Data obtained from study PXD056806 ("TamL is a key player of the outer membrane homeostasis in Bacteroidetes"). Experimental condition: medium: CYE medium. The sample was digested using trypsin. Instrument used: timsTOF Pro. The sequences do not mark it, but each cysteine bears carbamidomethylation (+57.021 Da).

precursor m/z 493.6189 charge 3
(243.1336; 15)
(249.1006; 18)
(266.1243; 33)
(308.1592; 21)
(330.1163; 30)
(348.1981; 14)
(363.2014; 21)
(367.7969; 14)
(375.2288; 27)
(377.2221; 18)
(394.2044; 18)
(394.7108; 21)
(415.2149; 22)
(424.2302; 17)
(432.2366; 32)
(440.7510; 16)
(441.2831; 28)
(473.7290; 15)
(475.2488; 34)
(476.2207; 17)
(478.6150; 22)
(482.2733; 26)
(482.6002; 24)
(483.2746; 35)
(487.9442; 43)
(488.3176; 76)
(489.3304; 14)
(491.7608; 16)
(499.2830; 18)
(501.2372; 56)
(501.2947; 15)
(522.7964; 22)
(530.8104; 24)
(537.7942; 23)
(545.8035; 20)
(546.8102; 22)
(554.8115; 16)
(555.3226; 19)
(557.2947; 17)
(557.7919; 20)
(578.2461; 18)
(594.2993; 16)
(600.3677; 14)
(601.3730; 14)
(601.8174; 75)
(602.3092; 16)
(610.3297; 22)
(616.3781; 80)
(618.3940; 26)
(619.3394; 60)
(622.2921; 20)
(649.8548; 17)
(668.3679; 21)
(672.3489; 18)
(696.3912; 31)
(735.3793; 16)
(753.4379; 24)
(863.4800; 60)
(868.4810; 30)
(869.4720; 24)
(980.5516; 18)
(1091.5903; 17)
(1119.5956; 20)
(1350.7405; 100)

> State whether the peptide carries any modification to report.
Negative.

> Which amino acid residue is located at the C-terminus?
Arginine [R].

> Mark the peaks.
{"y3 +VTR": 375.2288, "y4 +L": 488.3176, "y5 +Q": 616.3781, "y6 +H": 753.4379, "y6(2+)": 377.2221, "y8 +IN": 980.5516, "y9(2+) +Q": 554.8115, "y10(2+) +E": 619.3394, "y11 +L": 1350.7405, "b4": 499.2830, "b7 +INH": 863.4800, "b7(2+)": 432.2366, "y8-17(2+)": 482.2733, "y9-17": 1091.5903, "y9-18(2+)": 545.8035, "y10-18(2+)": 610.3297, "prec-17(3+)": 487.9442}

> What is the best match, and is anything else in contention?
KLEQINHQLVTR
P(correct): 99%

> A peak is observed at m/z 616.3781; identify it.
m/z 616.3781 is identified as y5, representing the last 5 residues (QLVTR), charge 1+.

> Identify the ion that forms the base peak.
The ion at m/z 1350.7405 is y11, corresponding to the last 11 residues (LEQINHQLVTR), charge 1+.

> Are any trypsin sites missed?
Yes; the enzyme missed 1, after K1.